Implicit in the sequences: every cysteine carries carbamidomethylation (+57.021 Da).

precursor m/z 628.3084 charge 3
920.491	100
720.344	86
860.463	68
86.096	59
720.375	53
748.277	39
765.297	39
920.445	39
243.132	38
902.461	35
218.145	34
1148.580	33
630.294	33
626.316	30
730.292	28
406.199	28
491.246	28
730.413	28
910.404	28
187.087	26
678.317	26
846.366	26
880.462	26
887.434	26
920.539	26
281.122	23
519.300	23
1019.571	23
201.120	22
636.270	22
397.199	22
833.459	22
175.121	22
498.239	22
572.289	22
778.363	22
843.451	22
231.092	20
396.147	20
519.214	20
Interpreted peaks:
519.300,y5
720.375,y7
833.459,y8
920.491,y9
1019.571,y10
636.270,b6
765.297,b7
201.120,y2-NH3
748.277,b7-NH3
846.366,b8-H2O
86.096,Imm-L/I
Proposed peptide: DQGSFTEVVSISNLGMAK, good, 90%
Formula: C80H131N21O29S; Precursor error: -5.8 ppm; Matched intensity: 33%; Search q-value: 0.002; Observed mass: 1881.903 Da

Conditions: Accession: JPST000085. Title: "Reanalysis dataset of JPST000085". organism=Homo sapiens. Conditions of this sample: strain: 585A1 induced pluripotent stem cell line; material: cells. Digestion protease: trypsin. Run on TripleTOF 5600.